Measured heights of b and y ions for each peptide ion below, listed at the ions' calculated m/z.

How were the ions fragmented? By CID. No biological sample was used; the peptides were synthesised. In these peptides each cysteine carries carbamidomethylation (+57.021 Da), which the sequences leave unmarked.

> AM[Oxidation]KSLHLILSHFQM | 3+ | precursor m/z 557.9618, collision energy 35
219.080[7] b2
278.117[5] y2
325.142[2] y5++
342.679[16] b6++
347.175[7] b3
381.684[7] y6++
399.221[38] b7++
425.185[9] y3
434.207[2] b4
438.226[3] y7++
455.763[43] b8++
494.768[43] y8++
512.305[24] b9++
547.291[3] b5
562.244[2] y4
563.297[5] y9++
619.839[26] y10++
624.350[21] b11++
649.276[19] y5
663.355[10] y11++
684.350[28] b6
697.884[60] b12++
727.403[36] y12++
761.914[33] b13++
762.360[100] y6
797.434[5] b7
800.921[2] y13++
875.444[28] y7
910.518[2] b8
988.528[10] y8

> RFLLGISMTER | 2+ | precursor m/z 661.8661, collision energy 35
294.187[2] b5++
304.177[7] b2
350.729[2] b6++
368.687[3] y6++
394.245[3] b7++
397.197[2] y7++
405.209[5] y3
417.261[8] b3
453.739[1] y8++
459.765[1] b8++
510.289[4] b9++
530.345[22] b4
536.250[12] y4
574.810[3] b10++
583.816[7] y10++
587.366[14] b5
623.282[19] y5
700.450[41] b6
736.366[13] y6
787.482[27] b7
793.387[35] y7
906.471[29] y8
918.523[37] b8
1019.555[51] y9
1148.613[100] b10
1166.624[69] y10

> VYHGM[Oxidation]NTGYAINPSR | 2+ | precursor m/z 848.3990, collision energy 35
359.204[11] y3
400.198[14] b3
439.230[1] y8++
457.219[4] b4
473.247[24] y4
586.331[13] y5
604.255[4] b5
657.368[19] y6
717.827[100] b13++
718.298[7] b6
798.865[18] y14++
819.345[5] b7
820.431[6] y7
876.367[2] b8
877.453[18] y8
978.500[11] y9
1039.430[8] b9
1092.543[12] y10
1110.467[7] b10
1223.551[24] b11
1239.579[6] y11
1296.600[33] y12
1337.594[24] b12
1433.659[2] y13

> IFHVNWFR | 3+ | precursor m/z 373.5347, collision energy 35
175.119[3] y1
254.637[3] y3++
261.160[3] b2
306.169[7] b5++
311.658[2] y4++
322.187[14] y2
361.193[3] y5++
398.219[7] b3
399.208[5] b6++
429.722[13] y6++
497.287[2] b4
503.256[100] y7++
508.267[13] y3
611.330[2] b5
622.310[4] y4
721.378[5] y5

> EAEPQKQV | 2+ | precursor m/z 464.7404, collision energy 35
201.087[6] b2
246.145[14] y2
300.179[100] y5++
330.130[26] b3
342.172[4] b6++
364.701[4] y6++
374.240[20] y3
400.219[2] y7++
406.201[43] b7++
427.182[1] b4
502.298[2] y4
555.241[4] b5
599.351[80] y5
683.336[19] b6
728.394[8] y6
811.394[20] b7

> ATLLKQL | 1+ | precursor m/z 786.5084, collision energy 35
260.160[2] y2
286.176[10] b3
388.255[16] y3
399.260[41] b4
501.340[8] y4
527.355[20] b5
614.424[6] y5
655.414[100] b6

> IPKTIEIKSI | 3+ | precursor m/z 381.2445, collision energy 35
219.134[1] y2
277.189[1] b5++
341.710[2] b6++
347.229[2] y3
460.313[4] y4
462.300[2] b8++
466.295[6] y8++
505.816[14] b9++
514.821[100] y9++
589.356[2] y5
803.487[2] y7